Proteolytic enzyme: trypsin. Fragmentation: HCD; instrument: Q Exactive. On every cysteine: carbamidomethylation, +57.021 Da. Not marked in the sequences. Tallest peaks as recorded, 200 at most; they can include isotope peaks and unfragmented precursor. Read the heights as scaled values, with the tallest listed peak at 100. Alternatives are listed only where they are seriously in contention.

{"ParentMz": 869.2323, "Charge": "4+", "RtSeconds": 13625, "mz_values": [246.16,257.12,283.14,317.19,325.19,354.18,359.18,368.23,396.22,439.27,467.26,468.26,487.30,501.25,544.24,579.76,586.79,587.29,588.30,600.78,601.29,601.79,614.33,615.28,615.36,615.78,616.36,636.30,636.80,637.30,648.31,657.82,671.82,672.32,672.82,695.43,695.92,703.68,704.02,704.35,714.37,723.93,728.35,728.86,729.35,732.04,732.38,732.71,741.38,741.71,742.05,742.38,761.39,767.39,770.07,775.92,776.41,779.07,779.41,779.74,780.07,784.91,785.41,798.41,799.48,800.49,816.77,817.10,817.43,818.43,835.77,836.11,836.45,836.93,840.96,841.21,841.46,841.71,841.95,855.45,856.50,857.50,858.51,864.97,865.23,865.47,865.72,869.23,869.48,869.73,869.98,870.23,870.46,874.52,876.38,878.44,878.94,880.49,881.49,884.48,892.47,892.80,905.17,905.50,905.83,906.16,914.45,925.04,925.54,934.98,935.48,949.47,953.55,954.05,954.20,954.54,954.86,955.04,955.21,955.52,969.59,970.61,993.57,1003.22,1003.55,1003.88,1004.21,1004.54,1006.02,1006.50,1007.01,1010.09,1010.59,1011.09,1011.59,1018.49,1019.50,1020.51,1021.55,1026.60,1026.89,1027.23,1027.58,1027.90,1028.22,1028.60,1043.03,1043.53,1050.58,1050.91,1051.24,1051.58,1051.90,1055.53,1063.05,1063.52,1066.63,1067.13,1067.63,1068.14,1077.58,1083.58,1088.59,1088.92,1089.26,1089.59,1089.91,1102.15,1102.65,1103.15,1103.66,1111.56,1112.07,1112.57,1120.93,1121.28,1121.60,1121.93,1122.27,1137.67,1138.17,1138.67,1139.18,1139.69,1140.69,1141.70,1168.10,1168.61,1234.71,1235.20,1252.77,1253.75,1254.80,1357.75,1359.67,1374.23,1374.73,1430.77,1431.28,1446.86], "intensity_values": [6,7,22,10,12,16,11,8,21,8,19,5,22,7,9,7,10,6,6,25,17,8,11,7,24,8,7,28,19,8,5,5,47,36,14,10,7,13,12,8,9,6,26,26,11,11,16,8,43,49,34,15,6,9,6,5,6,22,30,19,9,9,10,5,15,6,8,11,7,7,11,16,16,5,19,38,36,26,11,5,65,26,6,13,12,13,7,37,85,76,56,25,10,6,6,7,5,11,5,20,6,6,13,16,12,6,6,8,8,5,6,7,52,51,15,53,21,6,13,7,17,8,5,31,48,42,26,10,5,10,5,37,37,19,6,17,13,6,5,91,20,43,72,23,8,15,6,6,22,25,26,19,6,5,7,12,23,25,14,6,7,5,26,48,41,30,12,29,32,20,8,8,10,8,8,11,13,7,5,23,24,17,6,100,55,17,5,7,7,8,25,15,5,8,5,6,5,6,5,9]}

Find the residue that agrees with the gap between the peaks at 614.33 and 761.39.
Observed 147.06, residue mass 147.07, matched to phenylalanine (F).

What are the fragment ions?
246.16 y2
257.12 int. NAA
283.14 int. PNA
317.19 y3
325.19 b3
354.18 int. PNAA
368.23 a4
396.22 b4
439.27 a5
467.26 b5
468.26 b5 iso1
487.30 y5
501.25 int. PNAAF
600.78 b12^2
601.29 b12^2 iso1
601.79 b12^2 iso2
614.33 b6
615.36 y6
616.36 y6 iso1
636.30 b13^2
636.80 b13^2 iso1
637.30 b13^2 iso2
648.31 int. PNAAFF
671.82 b14^2
672.32 b14^2 iso1
672.82 b14^2 iso2
695.43 y14^2
695.92 y14^2 iso1
723.93 y15^2
741.38 b23^3
741.71 b23^3 iso1
742.05 b23^3 iso2
742.38 b23^3 iso3
761.39 b7
779.07 b24^3
779.41 b24^3 iso1
779.74 b24^3 iso2
780.07 b24^3 iso3
784.91 b16^2
785.41 b16^2 iso1
799.48 y8
800.49 y8 iso1
816.77 b25^3
817.10 b25^3 iso1
817.43 b25^3 iso2
818.43 b8
835.77 b26^3
836.11 b26^3 iso1
836.45 b26^3 iso2
840.96 y35^4
841.21 y35^4 iso1
841.46 y35^4 iso2
841.71 y35^4 iso3
856.50 y9
857.50 y9 iso1
858.51 y9 iso2
864.97 p-NH3^4
865.23 p-NH3^4 iso1
865.47 p-NH3^4 iso2
865.72 p-NH3^4 iso3
869.23 p^4
869.48 p^4 iso1
869.73 p^4 iso2
869.98 p^4 iso3
874.52 y18^2
892.47 b28^3
905.17 y29^3
905.50 y29^3 iso1
905.83 y29^3 iso2
906.16 y29^3 iso3
925.04 y19^2
925.54 y19^2 iso1
949.47 b20-NH3^2
953.55 y20^2
954.05 y20^2 iso1
954.20 y30^3
969.59 y10
1003.22 y31^3
1003.55 y31^3 iso1
1003.88 y31^3 iso2
1004.21 y31^3 iso3
1006.02 b21-NH3^2
1010.09 y21^2
1010.59 y21^2 iso1
1011.09 y21^2 iso2
1011.59 y21^2 iso3
1026.60 y11
1026.89 y32^3
1027.23 y32^3 iso1
1043.03 b22^2
1043.53 b22^2 iso1
1050.58 y33^3
1050.91 y33^3 iso1
1051.24 y33^3 iso2
1051.58 y33^3 iso3
1066.63 y22^2
1067.13 y22^2 iso1
1067.63 y22^2 iso2
1068.14 y22^2 iso3
1088.59 y34^3
1088.92 y34^3 iso1
1089.26 y34^3 iso2
1089.59 y34^3 iso3
1102.15 y23^2
1102.65 y23^2 iso1
1103.15 y23^2 iso2
1103.66 y23^2 iso3
1111.56 b23^2
1112.07 b23^2 iso1
1112.57 b23^2 iso2
1120.93 y35^3
1137.67 y24^2
1138.17 y24^2 iso1
1138.67 y24^2 iso2
1139.18 y24^2 iso3
1139.69 y12
1140.69 y12 iso1
1141.70 y12 iso2
1168.10 b24^2
1168.61 b24^2 iso1
1234.71 y26^2
1252.77 y13
1430.77 y30^2
1431.28 y30^2 iso1
1446.86 y15

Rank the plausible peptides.
LPNAAFFGGMGHAALLGTTSLGHIIGIGAIQGLAAR
Assignment confidence: strong, 90%